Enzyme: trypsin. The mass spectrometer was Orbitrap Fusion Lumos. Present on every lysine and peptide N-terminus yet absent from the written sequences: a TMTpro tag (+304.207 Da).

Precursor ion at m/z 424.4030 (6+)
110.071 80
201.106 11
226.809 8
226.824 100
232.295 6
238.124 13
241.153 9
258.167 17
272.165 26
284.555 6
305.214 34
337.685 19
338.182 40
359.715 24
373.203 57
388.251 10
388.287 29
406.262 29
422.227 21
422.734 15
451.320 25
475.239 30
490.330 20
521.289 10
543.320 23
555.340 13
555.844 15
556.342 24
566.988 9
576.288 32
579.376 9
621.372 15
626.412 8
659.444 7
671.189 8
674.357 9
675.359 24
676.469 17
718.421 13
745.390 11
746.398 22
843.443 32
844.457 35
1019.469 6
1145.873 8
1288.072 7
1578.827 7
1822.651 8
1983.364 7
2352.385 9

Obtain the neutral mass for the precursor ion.
2540.374 Da, which is the difference m/z − 1.00728 multiplied by 6.

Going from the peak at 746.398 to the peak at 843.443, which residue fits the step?
Observed 97.045, residue mass 97.053, matched to proline (P).

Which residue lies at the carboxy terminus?
Arginine [R].

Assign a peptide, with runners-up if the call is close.
THMAVHPMGKPAVTHYR
Confidence: 0.99

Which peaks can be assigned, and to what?
| m/z | ion |
|---|---|
| 338.182 | y2 +YR |
| 475.239 | y3 +H |
| 238.124 | y3(2+) |
| 576.288 | y4 +T |
| 675.359 | y5 +V |
| 746.398 | y6 +A |
| 843.443 | y7 +P |
| 422.227 | y7(2+) |
| 406.262 | b1 +T |
| 543.320 | b2 +H |
| 272.165 | b2(2+) |
| 674.357 | b3 +M |
| 337.685 | b3(2+) |
| 745.390 | b4 +A |
| 373.203 | b4(2+) |
| 844.457 | b5 +V |
| 422.734 | b5(2+) |
| 566.988 | b10(3+) |
| 490.330 | GK internal |
| 621.372 | MGK internal |
| 718.421 | PMGK internal |
| 110.071 | Imm-H |
| 305.214 | whole tag |

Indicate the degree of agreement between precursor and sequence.
The computed m/z is 424.4032; the error is therefore -0.4 ppm.

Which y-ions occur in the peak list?
y2, y3, y4, y5, y6 and y7.

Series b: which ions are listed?
b1, b2, b3, b4, b5 and b10.

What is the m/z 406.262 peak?
It is b1 at m/z 406.262: the first residue (T), charge 1+.